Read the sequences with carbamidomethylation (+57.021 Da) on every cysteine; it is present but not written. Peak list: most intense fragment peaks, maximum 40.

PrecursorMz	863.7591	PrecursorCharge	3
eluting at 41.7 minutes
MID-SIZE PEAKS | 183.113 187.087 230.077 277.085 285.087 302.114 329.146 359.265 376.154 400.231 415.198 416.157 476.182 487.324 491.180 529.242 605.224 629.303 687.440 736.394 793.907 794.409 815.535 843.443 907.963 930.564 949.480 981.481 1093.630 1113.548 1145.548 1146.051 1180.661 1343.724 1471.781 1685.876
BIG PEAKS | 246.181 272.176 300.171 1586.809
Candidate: IWDNVM(ox)EVDGAYSYDKTVQIVK, 0.99
Modifications: oxidation on M6 | Monoisotopic mass: 2588.2469 Da | Precursor error: +3.3 ppm | Matched intensity: 90% | Bonds covered: 17 of 21 | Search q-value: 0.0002 | Taxon: Acetivibrio thermocellus | Measured neutral mass: 2588.255 Da | Stretches of unproven order: I1-W2, G10-A11, T17-V18, V21-K22
Peaks accounted for: 230.077 (internal DN) | 246.181 (y2+) | 272.176 (a2+) | 277.085 (internal M(ox)E) | 300.171 (b2+) | 302.114 (internal WD) | 329.146 (internal DNV) | 359.265 (y3+) | 376.154 (internal VM(ox)E) | 415.198 (b3+) | 416.157 (internal WDN) | 476.182 (internal DNVM(ox)) | 487.324 (y4+) | 491.180 (internal M(ox)EVD) | 529.242 (b4+) | 687.440 (y6+) | 736.394 (y13++) | 793.907 (y14++) | 794.409 (y14++ iso1) | 815.535 (y7+) | 843.443 (y15++) | 907.963 (y16++) | 930.564 (y8+) | 949.480 (y17-CH4SO++) | 981.481 (y17++) | 1093.630 (y9+) | 1113.548 (y20-CH4SO++) | 1145.548 (y20++) | 1146.051 (y20++ iso1) | 1180.661 (y10+) | 1343.724 (y11+) | 1471.781 (y13+) | 1586.809 (y14+) | 1685.876 (y15+)

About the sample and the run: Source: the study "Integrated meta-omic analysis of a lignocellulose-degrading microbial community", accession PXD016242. Sample conditions: organism: SEM1b microbial consortium (Ruminiclostridium thermocellum, Coprothermobacter proteolyticus, Methanothermobacter thermautotrophicus and others); material: cells from culture; medium: spruce cellulose medium; time: 23 h. The digesting enzyme was trypsin. Run on Q Exactive, fragmented with HCD.